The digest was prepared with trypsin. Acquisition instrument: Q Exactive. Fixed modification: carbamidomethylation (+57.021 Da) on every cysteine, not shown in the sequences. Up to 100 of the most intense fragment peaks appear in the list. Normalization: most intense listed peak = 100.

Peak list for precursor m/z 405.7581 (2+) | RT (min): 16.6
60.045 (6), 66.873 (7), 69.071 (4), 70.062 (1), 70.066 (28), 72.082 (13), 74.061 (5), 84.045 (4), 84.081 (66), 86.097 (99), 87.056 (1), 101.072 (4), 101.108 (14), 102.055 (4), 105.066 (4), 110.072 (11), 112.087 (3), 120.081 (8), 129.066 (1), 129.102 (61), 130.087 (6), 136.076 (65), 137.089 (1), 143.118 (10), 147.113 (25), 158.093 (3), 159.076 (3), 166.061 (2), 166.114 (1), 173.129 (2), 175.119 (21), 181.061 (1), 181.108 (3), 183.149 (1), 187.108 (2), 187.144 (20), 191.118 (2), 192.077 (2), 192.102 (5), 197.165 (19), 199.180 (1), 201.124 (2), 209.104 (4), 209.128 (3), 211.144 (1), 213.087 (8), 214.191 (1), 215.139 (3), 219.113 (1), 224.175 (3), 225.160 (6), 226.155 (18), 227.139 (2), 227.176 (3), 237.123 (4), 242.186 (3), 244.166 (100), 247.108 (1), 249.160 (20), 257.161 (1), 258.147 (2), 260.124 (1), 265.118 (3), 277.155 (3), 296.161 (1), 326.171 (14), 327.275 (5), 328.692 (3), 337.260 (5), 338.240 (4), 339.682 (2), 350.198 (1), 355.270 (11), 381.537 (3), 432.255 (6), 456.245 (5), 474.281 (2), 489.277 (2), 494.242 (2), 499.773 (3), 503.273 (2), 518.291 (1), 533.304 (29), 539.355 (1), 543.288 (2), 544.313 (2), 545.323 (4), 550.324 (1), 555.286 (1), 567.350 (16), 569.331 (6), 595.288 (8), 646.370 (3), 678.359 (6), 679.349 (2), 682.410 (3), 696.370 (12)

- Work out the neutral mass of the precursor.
  809.502 Da, from (m/z − 1.00728) × 2.

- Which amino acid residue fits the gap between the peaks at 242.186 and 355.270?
  gap=113.084; residue=leucine or isoleucine (L/I); residue mass=113.084

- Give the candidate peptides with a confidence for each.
  KILPDPK
Reliability: 99%
Also possible: none

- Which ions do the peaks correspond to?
  244.166 y2, 86.097 immonium L/I, 84.081 immonium K-NH3, 129.102 y1-H2O, 70.066 immonium P, 147.113 y1, 226.155 y2-H2O, 567.350 b5, 101.108 a1, 326.171 int LPD, 355.270 b3, 130.087 y1-NH3, 225.160 b2-NH3, 569.331 y5, 337.260 b3-H2O, 327.275 a3, 456.245 y4, 338.240 b3-NH3, 242.186 b2, 224.175 b2-H2O, 682.410 y6, 227.139 y2-NH3, 550.324 b5-NH3, 214.191 a2, 539.355 a5

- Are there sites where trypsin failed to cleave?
  Total missed: 1 (after K1).

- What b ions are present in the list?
  b2, b3 and b5.

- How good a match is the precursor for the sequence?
  The m/z calculates to 405.7578, so the error is +0.7 ppm.